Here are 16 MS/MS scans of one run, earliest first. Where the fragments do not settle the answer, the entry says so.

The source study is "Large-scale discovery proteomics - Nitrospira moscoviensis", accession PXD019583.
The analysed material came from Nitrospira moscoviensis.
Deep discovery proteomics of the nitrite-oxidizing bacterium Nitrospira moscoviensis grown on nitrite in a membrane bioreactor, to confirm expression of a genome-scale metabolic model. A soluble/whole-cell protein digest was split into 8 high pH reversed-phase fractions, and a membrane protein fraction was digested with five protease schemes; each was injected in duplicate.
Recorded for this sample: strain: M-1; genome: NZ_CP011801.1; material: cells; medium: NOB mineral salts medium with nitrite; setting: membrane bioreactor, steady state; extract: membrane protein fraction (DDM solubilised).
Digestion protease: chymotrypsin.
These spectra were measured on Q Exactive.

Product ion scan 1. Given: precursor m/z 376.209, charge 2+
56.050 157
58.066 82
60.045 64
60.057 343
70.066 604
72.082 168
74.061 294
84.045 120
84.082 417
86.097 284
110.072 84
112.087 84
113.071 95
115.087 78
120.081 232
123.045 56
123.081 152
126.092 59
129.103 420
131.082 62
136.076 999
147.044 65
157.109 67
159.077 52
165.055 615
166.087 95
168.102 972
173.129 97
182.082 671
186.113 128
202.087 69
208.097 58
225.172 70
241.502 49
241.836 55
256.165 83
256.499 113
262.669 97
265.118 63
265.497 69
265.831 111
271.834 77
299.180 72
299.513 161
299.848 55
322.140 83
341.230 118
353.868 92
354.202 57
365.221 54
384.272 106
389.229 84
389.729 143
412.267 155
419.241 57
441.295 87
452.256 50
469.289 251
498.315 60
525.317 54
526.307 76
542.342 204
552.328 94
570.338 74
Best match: RLAAGTY
ID confidence: likely, 80%
Assigned peaks: immonium T (74.061) | immonium L/I (86.097) | immonium R-NH3 (112.087) | immonium Y (136.076) | y(1) (182.082) | internal-LAA (256.165) | y(2)-H2O (265.118) | y(3)-H2O (322.140) | b(3) (341.230) | a(4) (384.272) | b(4) (412.267) | a(5) (441.295) | b(5) (469.289) | a(6) (542.342) | b(6)-H2O (552.328) | b(6) (570.338)

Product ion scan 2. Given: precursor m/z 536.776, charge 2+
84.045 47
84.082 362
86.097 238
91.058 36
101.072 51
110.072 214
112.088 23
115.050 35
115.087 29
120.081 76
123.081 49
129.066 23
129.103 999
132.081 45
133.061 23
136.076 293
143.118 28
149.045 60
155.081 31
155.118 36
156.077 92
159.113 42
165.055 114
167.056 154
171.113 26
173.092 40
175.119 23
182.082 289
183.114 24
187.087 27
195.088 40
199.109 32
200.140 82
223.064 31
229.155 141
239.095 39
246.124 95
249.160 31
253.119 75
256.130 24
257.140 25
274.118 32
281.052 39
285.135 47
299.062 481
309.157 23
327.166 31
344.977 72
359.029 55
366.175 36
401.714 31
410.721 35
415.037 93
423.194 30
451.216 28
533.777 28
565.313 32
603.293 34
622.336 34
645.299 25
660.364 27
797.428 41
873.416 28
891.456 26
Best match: AKIDHGPTAY
ID confidence: probable, 95%
Assigned peaks: immonium K-NH3 (84.082) | immonium L/I (86.097) | immonium H (110.072) | immonium Y (136.076) | y(1) (182.082) | b(2)-NH3 (183.114) | b(2) (200.140) | y(2) (253.119) | internal-GPT (256.130) | internal-GPTA (327.166) | internal-IDH (366.175) | b(8)-H2O^2 (401.714) | b(8)^2 (410.721) | y(4) (451.216) | b(5) (565.313) | b(6) (622.336) | y(6) (645.299) | y(8) (873.416) | b(9) (891.456)

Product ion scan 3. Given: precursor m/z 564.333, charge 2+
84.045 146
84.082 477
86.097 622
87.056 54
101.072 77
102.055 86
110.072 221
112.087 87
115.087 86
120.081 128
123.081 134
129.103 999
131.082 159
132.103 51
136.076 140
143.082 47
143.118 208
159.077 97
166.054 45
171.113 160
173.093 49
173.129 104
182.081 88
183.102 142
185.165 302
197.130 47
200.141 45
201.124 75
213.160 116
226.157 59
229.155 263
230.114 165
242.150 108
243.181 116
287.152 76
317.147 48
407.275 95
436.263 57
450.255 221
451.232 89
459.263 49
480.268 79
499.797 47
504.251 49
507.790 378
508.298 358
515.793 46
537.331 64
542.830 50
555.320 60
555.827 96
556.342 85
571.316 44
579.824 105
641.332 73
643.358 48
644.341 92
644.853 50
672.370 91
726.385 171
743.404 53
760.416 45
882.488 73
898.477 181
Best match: VLSRTGERPL
ID confidence: probable, 90%
Assigned peaks: immonium E-H2O (84.045) | immonium L/I (86.097) | immonium E (102.055) | immonium R-NH3 (112.087) | y(1) (132.103) | a(2) (185.165) | b(2) (213.160) | y(2) (229.155) | b(8)^2 (450.255) | parent-H2O^2 (555.320) | parent-NH3^2 (555.827) | y(5) (571.316) | y(6) (672.370) | b(7)-NH3 (726.385) | b(7) (743.404) | b(8)-NH3 (882.488) | y(8)-NH3 (898.477)

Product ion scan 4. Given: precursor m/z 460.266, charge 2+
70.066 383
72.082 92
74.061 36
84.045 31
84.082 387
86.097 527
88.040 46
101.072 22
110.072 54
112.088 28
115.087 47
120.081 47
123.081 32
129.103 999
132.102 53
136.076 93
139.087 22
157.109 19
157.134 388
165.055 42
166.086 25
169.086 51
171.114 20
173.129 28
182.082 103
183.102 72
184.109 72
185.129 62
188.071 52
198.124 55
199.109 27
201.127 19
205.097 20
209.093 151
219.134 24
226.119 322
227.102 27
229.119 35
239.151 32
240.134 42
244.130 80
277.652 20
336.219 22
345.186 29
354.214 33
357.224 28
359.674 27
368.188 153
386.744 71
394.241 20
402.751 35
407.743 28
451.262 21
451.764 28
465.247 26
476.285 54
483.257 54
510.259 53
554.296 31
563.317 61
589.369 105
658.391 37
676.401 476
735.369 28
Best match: DKSLRTSL
ID confidence: confident, 98%
Assigned peaks: immonium T (74.061) | immonium K-NH3 (84.082) | immonium L/I (86.097) | a(1) (88.040) | immonium R-NH3 (112.088) | y(1) (132.102) | y(2) (219.134) | b(2)-H2O (226.119) | b(2)-NH3 (227.102) | b(2) (244.130) | internal-RTS (345.186) | internal-SLR (357.224) | y(7)-NH3^2 (394.241) | y(7)^2 (402.751) | parent-H2O^2 (451.262) | y(4) (476.285) | y(5) (589.369) | y(6)-H2O (658.391) | y(6) (676.401)

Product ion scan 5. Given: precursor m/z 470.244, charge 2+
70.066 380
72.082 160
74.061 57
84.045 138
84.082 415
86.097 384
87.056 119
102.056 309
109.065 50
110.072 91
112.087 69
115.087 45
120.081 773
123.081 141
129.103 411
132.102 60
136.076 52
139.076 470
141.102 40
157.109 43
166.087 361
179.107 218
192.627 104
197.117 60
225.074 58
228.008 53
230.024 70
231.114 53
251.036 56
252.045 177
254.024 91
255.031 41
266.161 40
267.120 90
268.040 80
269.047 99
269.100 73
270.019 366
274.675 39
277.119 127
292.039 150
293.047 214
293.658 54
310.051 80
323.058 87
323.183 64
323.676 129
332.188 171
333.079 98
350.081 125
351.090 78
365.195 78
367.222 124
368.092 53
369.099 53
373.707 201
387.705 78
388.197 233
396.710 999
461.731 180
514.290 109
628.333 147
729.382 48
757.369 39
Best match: RARFNEF
ID confidence: likely, 65%
Assigned peaks: immonium E-H2O (84.045) | immonium N (87.056) | immonium E (102.056) | immonium R-NH3 (112.087) | immonium F (120.081) | y(1) (166.087) | b(4)^2 (266.161) | y(2)-H2O (277.119) | b(5)^2 (323.183) | b(3)-NH3 (367.222) | b(6)^2 (387.705) | parent-NH3^2 (461.731) | b(4)-NH3 (514.290) | b(5)-NH3 (628.333) | b(6)-NH3 (757.369)

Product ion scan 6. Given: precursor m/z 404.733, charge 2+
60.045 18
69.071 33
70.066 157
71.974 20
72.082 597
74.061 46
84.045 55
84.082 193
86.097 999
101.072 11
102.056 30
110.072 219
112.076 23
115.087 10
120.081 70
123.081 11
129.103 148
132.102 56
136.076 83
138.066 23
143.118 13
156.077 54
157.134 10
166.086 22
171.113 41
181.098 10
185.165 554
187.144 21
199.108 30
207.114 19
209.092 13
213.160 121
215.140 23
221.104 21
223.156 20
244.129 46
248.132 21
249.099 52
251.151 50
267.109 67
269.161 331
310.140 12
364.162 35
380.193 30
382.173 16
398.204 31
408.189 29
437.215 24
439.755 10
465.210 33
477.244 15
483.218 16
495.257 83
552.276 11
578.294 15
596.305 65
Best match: VITPEHL
ID confidence: probable, 85%
Assigned peaks: immonium P (70.066) | immonium V (72.082) | immonium T (74.061) | immonium E-H2O (84.045) | immonium L/I (86.097) | immonium E (102.056) | immonium H (110.072) | y(1) (132.102) | internal-TP-CO (171.113) | internal-TP-H2O (181.098) | a(2) (185.165) | internal-IT-CO (187.144) | internal-TP (199.108) | b(2) (213.160) | internal-IT (215.140) | y(4)^2 (248.132) | internal-EH-H2O (249.099) | y(2)-H2O (251.151) | internal-EH (267.109) | y(2) (269.161) | internal-PEH (364.162) | y(3)-H2O (380.193) | y(3) (398.204) | internal-TPEH (465.210) | y(4)-H2O (477.244) | y(4) (495.257) | y(5)-H2O (578.294) | y(5) (596.305)

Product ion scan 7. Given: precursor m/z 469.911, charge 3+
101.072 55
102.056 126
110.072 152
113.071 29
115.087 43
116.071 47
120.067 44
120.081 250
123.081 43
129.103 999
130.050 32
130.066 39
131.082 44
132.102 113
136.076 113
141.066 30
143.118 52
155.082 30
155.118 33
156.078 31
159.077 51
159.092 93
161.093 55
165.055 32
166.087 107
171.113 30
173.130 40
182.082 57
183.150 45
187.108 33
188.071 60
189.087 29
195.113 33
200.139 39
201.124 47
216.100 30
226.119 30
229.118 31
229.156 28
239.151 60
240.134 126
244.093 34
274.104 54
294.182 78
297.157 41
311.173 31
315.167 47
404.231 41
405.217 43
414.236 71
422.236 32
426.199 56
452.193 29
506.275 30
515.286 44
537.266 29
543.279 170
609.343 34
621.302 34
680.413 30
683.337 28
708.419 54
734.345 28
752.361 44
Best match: KADVELGGTDQKF
ID confidence: confident, 99%
Assigned peaks: immonium Q (101.072) | immonium E (102.056) | immonium F (120.081) | y(1) (166.087) | b(2) (200.139) | internal-GGT (216.100) | internal-GTD (274.104) | y(2) (294.182) | b(3)-H2O (297.157) | b(3) (315.167) | y(3)-H2O (404.231) | y(3)-NH3 (405.217) | b(4) (414.236) | y(3) (422.236) | a(5) (515.286) | y(4) (537.266) | b(5) (543.279) | y(7)-H2O (734.345) | y(7) (752.361)

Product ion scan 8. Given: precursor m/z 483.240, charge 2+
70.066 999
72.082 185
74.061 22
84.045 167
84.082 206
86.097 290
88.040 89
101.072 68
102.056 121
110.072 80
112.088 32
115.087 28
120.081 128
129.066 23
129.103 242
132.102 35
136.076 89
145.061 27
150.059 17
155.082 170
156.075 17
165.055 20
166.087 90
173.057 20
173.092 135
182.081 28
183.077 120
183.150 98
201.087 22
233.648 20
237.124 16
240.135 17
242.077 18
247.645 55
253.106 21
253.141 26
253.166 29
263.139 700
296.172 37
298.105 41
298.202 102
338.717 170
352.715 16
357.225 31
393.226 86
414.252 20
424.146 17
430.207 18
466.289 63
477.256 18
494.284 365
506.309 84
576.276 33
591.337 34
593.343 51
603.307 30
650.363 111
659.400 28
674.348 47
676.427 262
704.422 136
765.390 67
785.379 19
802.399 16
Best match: EADGSIRAF
ID confidence: confident, 99%
Assigned peaks: immonium E-H2O (84.045) | immonium L/I (86.097) | immonium D (88.040) | a(1) (102.056) | immonium R-NH3 (112.088) | immonium F (120.081) | y(1) (166.087) | a(2) (173.092) | b(2)-H2O (183.077) | b(2) (201.087) | y(2) (237.124) | b(3)-H2O (298.105) | y(3) (393.226) | y(4) (506.309) | y(5) (593.343) | y(6) (650.363) | y(7) (765.390)
Probably co-isolated: RISHPLPF, 2+, precursor 483.78. Ions: y(2) (263.139) | b(3) (357.225) | b(4) (494.284) | b(5) (591.337) | b(6) (704.422)

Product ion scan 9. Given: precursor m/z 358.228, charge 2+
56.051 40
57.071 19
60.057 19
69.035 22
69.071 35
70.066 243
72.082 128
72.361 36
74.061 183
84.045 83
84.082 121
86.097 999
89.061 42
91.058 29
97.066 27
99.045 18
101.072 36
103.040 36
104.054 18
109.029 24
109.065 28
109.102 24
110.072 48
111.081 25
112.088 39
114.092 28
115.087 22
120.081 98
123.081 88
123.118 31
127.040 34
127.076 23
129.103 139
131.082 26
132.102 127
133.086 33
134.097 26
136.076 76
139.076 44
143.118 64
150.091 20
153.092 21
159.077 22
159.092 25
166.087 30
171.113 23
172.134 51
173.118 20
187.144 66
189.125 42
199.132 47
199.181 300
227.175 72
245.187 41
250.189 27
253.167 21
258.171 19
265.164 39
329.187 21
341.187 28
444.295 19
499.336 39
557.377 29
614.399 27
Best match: TGIRVGL
ID confidence: probable, 85%
Assigned peaks: immonium V (72.082) | a(1) (74.061) | immonium L/I (86.097) | immonium R-NH3 (112.088) | y(1)-H2O (114.092) | a(2) (131.082) | y(1) (132.102) | b(2) (159.077) | y(2)-H2O (171.113) | y(2) (189.125) | y(4) (444.295) | y(5) (557.377) | y(6) (614.399)

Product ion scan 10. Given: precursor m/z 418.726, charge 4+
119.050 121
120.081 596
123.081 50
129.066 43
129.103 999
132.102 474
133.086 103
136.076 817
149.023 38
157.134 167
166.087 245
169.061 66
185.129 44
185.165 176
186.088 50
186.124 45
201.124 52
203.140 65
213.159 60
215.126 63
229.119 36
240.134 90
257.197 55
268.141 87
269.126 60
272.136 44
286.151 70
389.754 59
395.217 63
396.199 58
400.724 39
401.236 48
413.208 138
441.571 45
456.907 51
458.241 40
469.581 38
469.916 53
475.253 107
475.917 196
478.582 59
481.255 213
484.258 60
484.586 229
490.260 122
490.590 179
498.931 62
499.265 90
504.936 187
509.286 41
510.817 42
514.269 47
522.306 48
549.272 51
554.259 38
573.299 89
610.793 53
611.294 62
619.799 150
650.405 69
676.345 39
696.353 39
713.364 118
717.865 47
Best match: ERQLADRDRDLTAL
ID confidence: probable, 90%
Assigned peaks: y(1) (132.102) | y(2)-H2O (185.129) | y(2) (203.140) | b(2)-H2O (268.141) | b(2)-NH3 (269.126) | b(2) (286.151) | b(3)-H2O (396.199) | b(11)^3 (456.907) | b(12)^3 (490.590) | b(4)-H2O (509.286) | b(13)^3 (514.269) | y(10)^2 (573.299) | b(10)-NH3^2 (619.799) | b(11)-NH3^2 (676.345) | b(6) (713.364)

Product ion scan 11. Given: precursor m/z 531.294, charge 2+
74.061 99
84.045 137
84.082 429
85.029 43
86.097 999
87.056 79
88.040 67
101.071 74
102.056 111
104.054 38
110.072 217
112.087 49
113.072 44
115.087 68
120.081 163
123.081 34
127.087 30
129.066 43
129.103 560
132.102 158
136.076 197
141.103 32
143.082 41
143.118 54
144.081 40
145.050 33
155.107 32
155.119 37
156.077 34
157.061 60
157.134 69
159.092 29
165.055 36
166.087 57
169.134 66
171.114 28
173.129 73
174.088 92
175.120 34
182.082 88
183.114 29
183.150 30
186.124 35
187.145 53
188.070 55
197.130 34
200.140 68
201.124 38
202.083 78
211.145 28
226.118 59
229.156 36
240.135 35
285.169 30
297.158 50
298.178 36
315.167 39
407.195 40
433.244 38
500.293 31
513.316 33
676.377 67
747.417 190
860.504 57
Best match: NSIAIRPQY
ID confidence: likely, 70%
Assigned peaks: immonium Q-NH3 (84.045) | immonium L/I (86.097) | a(1) (87.056) | immonium Q (101.071) | immonium R-NH3 (112.087) | immonium Y (136.076) | a(2) (174.088) | y(1) (182.082) | b(2) (202.083) | b(3)-H2O (297.158) | b(3) (315.167) | y(3) (407.195) | y(5) (676.377) | y(6) (747.417) | y(7) (860.504)

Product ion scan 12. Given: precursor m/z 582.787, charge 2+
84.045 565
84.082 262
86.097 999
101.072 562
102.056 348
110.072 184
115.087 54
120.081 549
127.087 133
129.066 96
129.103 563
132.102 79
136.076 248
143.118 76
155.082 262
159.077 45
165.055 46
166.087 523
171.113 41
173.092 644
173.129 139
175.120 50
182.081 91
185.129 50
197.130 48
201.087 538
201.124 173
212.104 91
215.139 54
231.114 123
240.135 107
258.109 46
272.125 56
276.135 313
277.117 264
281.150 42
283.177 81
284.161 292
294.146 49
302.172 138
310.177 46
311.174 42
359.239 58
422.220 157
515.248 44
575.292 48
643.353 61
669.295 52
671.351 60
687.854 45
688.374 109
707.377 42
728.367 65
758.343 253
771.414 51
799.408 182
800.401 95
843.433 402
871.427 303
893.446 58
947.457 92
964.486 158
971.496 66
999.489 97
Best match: AEASREGGLQF
ID confidence: confident, 98%
Assigned peaks: immonium E-H2O (84.045) | immonium L/I (86.097) | immonium Q (101.072) | immonium E (102.056) | immonium F (120.081) | y(1) (166.087) | a(2) (173.092) | b(2) (201.087) | b(3) (272.125) | y(2)-H2O (276.135) | y(2)-NH3 (277.117) | y(2) (294.146) | b(8) (758.343) | a(9) (843.433) | b(9) (871.427) | y(8) (893.446) | y(9)-NH3 (947.457) | y(9) (964.486) | a(10) (971.496) | b(10) (999.489)

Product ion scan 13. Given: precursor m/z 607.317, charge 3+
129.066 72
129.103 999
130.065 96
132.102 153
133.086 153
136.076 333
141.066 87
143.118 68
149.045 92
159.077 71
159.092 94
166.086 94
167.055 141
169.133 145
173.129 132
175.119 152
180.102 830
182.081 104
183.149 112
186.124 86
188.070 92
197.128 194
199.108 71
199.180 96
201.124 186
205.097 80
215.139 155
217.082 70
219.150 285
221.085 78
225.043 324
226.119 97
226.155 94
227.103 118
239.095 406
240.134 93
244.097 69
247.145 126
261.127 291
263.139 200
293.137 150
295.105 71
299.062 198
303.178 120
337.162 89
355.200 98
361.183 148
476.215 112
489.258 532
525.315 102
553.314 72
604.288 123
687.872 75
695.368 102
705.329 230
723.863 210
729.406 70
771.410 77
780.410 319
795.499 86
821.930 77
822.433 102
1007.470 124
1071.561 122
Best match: IM[Oxidation]IGPRFGGAVTDAGRW
ID confidence: probable, 90%
Assigned peaks: immonium W (159.092) | b(2)-CH4SO (197.128) | y(1) (205.097) | b(2) (261.127) | y(4) (489.258) | y(5) (604.288) | y(13)^2 (695.368) | y(6) (705.329) | y(14)^2 (723.863) | y(15)-H2O^2 (771.410) | y(15)^2 (780.410)

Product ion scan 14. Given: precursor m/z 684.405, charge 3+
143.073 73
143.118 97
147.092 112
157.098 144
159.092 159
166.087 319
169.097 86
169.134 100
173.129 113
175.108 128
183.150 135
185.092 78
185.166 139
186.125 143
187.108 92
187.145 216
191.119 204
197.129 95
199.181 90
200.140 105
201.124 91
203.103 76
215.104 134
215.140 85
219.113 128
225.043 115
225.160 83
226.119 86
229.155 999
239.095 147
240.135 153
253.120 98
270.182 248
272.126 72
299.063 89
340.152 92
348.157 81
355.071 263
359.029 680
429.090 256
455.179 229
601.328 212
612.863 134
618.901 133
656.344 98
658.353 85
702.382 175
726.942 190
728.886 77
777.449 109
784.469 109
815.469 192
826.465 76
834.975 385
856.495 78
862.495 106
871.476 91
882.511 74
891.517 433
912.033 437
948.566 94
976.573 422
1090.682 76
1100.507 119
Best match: VGILTDTDIVRRAVAGGKPL
ID confidence: probable, 90%
Assigned peaks: b(2) (157.098) | y(2) (229.155) | b(3) (270.182) | y(12)^2 (618.901) | y(14)^2 (726.942) | y(16)-NH3^2 (826.465) | y(16)^2 (834.975) | y(17)-H2O^2 (882.511) | y(17)^2 (891.517) | b(18)^2 (912.033) | y(19)^2 (976.573)

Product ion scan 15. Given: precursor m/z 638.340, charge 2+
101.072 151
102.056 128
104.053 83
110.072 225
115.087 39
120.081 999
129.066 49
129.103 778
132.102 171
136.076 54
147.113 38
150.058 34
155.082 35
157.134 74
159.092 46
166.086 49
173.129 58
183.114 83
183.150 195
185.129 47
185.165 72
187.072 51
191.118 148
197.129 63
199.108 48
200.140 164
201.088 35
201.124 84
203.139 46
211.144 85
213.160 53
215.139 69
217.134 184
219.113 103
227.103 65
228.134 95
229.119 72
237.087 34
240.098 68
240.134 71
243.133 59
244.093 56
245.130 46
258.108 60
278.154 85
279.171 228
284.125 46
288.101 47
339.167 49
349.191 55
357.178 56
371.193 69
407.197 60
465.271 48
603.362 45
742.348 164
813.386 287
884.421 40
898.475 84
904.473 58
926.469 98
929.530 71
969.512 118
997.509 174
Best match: GGRENLDAIAFL
ID confidence: probable, 90%
Assigned peaks: immonium E (102.056) | immonium F (120.081) | y(1) (132.102) | y(2) (279.171) | internal-ENL-H2O (339.167) | internal-ENL (357.178) | internal-DAIA (371.193) | b(8)^2 (407.197) | b(7) (742.348) | b(8) (813.386) | a(9) (898.475) | b(9) (926.469) | a(10) (969.512) | b(10) (997.509)

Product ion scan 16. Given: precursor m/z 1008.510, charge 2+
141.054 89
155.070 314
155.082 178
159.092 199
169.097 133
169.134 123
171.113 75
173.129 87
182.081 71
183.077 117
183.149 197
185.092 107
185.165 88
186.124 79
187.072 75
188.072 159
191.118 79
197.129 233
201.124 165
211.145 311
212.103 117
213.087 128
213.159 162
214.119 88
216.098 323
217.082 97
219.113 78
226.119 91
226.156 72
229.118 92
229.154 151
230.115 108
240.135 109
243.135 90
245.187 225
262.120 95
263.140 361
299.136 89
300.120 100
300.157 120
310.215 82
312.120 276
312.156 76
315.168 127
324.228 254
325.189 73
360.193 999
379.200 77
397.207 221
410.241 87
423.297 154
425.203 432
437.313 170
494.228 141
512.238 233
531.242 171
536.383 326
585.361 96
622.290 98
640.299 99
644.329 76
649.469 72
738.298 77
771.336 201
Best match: [Gln->pyro-Glu]-QAELSQMQTQISETNVIL
ID confidence: probable, 90%
Assigned peaks: a(2) (155.082) | b(2) (183.077) | y(2) (245.187) | b(3) (312.120) | a(4) (397.207) | b(4) (425.203) | b(5)-H2O (494.228) | b(5) (512.238) | b(6)-H2O (622.290) | b(6) (640.299) | b(7) (771.336)